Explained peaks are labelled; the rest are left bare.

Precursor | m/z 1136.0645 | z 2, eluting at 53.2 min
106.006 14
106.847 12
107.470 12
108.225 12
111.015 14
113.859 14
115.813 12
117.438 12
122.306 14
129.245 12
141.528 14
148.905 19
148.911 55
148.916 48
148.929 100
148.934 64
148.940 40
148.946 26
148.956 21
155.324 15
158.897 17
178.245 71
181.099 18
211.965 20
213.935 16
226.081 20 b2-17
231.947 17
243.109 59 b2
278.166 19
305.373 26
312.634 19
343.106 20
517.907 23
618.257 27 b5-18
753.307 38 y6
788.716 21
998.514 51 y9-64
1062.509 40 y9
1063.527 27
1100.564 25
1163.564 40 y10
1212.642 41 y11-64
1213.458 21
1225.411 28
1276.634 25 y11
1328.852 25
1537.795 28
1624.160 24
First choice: NQYETVFILTPVLSDEQM[+15.9949]K (fairly high, 90%)
Mods: oxidation on M18
Calculated mass: 2270.1141 Da
Error: +0.2 ppm
Share of listed intensity explained: 26%
Observed mass: 2270.114 Da

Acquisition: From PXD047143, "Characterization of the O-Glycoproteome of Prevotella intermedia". Sample from Prevotella intermedia ATCC 25611 = DSM 20706. Recorded for this sample: strain: ATCC 25611. Protease for the digest: trypsin. Mass spectrometer: Orbitrap Fusion Lumos.